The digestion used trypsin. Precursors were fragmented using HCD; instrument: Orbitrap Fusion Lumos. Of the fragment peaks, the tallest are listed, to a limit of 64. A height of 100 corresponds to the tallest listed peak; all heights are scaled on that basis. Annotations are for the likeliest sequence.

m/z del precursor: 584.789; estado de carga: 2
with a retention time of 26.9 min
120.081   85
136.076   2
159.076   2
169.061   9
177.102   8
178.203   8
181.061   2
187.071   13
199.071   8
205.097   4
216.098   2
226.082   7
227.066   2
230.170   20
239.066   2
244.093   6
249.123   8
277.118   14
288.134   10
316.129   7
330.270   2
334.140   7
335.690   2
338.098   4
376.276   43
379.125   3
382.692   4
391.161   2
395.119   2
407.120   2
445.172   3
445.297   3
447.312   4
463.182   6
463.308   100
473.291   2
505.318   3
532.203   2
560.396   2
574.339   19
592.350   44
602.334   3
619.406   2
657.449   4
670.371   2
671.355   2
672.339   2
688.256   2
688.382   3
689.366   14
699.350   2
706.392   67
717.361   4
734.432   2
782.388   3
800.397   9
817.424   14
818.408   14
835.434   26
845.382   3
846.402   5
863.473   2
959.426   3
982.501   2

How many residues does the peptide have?
8 residues.

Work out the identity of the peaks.
376.276 -> y1 +K(tmt); 463.308 -> y2 +S; 592.350 -> y3 +E; 706.392 -> y4 +N; 835.434 -> y5 +E; 982.501 -> y6 +F; 187.071 -> b2 +EG; 334.140 -> b3 +F; 463.182 -> b4 +E; 445.297 -> y2-H2O; 574.339 -> y3-H2O; 688.382 -> y4-H2O; 689.366 -> y4-NH3; 817.424 -> y5-H2O; 818.408 -> y5-NH3; 169.061 -> b2-H2O; 316.129 -> b3-H2O; 445.172 -> b4-H2O; 688.256 -> b6-H2O; 159.076 -> a2; 177.102 -> int(GF-CO); 205.097 -> int(GF); 216.098 -> int(EN-CO); 226.082 -> int(EN-H2O); 244.093 -> int(EN); 249.123 -> int(FE-CO); 277.118 -> int(FE); 391.161 -> int(FEN); 120.081 -> imm. F; 230.170 -> whole tag

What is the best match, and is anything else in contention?
EGFENESK(tmt) (confidence 0.99)

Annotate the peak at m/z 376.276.
That's y1 at m/z 376.276, in other words the last residue (K), charge 1+.